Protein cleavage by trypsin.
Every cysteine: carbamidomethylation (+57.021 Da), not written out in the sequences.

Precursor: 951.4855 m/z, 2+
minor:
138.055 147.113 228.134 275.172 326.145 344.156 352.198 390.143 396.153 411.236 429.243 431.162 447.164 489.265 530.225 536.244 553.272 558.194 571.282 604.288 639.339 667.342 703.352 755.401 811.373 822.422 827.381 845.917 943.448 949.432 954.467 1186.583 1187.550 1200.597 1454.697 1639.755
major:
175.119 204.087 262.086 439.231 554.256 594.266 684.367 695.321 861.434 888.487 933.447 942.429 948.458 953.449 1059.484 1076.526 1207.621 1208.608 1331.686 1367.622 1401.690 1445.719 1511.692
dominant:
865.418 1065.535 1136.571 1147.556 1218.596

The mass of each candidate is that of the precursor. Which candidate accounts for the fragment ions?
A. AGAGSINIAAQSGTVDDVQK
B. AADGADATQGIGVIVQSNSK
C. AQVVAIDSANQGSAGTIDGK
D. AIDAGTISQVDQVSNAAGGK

Candidate A.

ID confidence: 0.99
Peak labels:
1218.596: y12
1147.556: y11
1445.719: y14
948.458: y9
1511.692: b17-NH3
861.434: y8
1331.686: y13
1076.526: y10
439.231: b6-H2O
554.256: b7-NH3
684.367: b8
1059.484: y10-NH3
604.288: y5
489.265: y4
667.342: b8-NH3
275.172: y2
553.272: b7-H2O
571.282: b7
147.113: y1
326.145: b5-H2O
344.156: b5
1200.597: y12-H2O
703.352: y6
228.134: int(IN)
755.401: b9
Probable co-eluting peptide: TCQGSCAALSGLTGCTTR [z=2] - y1 175.119, b2 262.086, b3 390.143, b4 447.164, y5 594.266, y8 865.418, y10 1065.535, y11 1136.571, y16 1639.755